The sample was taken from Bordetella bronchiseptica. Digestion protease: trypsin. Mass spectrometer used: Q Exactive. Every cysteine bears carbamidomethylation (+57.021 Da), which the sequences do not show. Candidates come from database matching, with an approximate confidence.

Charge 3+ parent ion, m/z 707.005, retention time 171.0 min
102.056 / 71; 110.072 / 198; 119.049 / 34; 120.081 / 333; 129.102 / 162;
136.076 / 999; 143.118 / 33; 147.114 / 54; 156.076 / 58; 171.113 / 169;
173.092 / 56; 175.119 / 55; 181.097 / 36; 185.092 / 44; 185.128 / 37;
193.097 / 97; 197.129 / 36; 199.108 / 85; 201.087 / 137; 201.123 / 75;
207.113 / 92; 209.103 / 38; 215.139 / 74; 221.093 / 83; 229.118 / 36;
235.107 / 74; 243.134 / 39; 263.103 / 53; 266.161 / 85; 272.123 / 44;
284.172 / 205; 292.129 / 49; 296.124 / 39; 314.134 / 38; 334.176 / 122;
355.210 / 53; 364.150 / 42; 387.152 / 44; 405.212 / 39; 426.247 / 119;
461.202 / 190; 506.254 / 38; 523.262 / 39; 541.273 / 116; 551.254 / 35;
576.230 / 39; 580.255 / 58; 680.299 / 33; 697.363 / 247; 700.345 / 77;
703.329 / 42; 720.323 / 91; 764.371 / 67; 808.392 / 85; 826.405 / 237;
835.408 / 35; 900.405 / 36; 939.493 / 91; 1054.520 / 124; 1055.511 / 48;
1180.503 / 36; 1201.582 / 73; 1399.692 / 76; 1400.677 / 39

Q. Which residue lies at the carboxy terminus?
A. Lysine, K.

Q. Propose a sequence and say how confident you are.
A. {"LGYAEADPTFDIEGVDAAHK": "99%"}

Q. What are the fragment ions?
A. 102.056 (imm. E), 110.072 (imm. H), 120.081 (imm. F), 129.102 (y1-H2O), 136.076 (imm. Y), 143.118 (a2), 147.114 (y1), 171.113 (b2), 173.092 (internal-AE-CO), 181.097 (internal-PT-H2O), 193.097 (internal-GY-CO), 199.108 (internal-PT), 201.087 (internal-AE), 201.123 (internal-DI-CO), 207.113 (internal-YA-CO), 209.103 (internal-AH), 215.139 (internal-IE-CO), 221.093 (internal-GY), 229.118 (internal-DI), 235.107 (internal-YA), 243.134 (internal-IE), 263.103 (internal-FD), 266.161 (y2-H2O), 272.123 (internal-AEA), 284.172 (y2), 292.129 (internal-GYA), 296.124 (internal-DPT-H2O), 314.134 (internal-DPT), 334.176 (b3), 355.210 (y3), 364.150 (internal-YAE), 387.152 (internal-AEAD), 405.212 (b4), 426.247 (y4), 461.202 (internal-DPTF), 523.262 (y5-H2O), 541.273 (y5), 697.363 (y7), 700.345 (y13++), 703.329 (internal-PTFDIE), 720.323 (b7), 808.392 (y8-H2O), 826.405 (y8), 900.405 (b9-H2O), 939.493 (y9), 1054.520 (y10), 1180.503 (b11), 1201.582 (y11), 1399.692 (y13)